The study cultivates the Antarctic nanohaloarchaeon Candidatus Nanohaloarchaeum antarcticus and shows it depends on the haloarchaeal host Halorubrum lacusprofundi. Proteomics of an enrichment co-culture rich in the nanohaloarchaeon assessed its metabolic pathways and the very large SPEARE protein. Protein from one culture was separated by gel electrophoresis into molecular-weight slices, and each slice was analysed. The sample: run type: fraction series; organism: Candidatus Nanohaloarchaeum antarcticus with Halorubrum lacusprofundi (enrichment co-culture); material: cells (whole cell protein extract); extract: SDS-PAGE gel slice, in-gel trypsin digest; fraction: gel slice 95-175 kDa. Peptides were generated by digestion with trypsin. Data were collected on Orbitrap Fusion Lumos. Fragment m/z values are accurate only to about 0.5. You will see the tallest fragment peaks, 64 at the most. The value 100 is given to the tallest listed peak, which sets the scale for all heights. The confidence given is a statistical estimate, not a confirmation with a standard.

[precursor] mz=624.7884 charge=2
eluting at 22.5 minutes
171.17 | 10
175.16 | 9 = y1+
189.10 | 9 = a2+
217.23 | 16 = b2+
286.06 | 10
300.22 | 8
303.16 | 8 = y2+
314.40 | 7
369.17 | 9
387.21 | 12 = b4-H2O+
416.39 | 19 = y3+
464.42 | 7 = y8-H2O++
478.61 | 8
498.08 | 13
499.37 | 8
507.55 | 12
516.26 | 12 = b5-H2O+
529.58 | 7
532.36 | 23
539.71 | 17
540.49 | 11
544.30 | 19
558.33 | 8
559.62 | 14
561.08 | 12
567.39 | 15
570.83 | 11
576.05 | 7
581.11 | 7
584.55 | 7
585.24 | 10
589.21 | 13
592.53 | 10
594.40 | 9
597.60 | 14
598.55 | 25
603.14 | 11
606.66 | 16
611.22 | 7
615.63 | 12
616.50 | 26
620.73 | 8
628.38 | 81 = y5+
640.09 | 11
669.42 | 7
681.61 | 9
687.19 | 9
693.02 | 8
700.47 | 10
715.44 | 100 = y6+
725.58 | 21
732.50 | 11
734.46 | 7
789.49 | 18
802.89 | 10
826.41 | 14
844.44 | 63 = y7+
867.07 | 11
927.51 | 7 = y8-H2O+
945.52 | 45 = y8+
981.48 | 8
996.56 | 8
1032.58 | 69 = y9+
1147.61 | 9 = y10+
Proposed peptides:
1) TDSTESPDLQR (prob. 99%)
Mods: none
Calculated monoisotopic mass: 1247.5630 Da
Precursor mass error: -0.6 ppm
Bonds covered: 9 of 10
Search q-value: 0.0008
Order not shown by the fragments: P7-D8